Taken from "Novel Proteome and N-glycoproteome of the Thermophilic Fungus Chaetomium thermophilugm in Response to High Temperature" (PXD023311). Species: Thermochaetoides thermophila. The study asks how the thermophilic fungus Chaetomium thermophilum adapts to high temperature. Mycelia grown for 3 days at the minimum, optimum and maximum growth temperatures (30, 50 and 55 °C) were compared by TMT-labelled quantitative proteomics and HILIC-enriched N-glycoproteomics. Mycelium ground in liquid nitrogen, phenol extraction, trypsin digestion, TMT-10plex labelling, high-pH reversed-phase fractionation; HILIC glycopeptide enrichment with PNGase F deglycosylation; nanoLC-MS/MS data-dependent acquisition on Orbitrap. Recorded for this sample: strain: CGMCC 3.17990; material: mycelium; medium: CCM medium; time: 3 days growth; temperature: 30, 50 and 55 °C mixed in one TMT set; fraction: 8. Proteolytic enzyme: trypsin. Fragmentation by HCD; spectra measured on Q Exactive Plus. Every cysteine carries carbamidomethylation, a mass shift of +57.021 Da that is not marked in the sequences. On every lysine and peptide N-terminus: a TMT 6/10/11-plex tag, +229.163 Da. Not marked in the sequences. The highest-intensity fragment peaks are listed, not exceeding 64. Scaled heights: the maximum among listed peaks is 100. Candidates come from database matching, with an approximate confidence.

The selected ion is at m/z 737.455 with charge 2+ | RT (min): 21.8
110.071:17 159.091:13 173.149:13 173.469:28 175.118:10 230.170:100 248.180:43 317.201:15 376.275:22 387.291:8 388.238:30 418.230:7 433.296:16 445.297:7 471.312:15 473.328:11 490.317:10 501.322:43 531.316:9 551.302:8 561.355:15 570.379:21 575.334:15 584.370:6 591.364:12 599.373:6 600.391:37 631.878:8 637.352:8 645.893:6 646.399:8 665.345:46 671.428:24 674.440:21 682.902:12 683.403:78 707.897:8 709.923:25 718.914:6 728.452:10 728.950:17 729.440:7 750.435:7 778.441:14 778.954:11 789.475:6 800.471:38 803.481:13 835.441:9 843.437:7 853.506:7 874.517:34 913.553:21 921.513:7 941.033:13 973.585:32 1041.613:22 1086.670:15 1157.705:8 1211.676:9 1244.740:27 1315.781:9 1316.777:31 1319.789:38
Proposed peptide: unassigned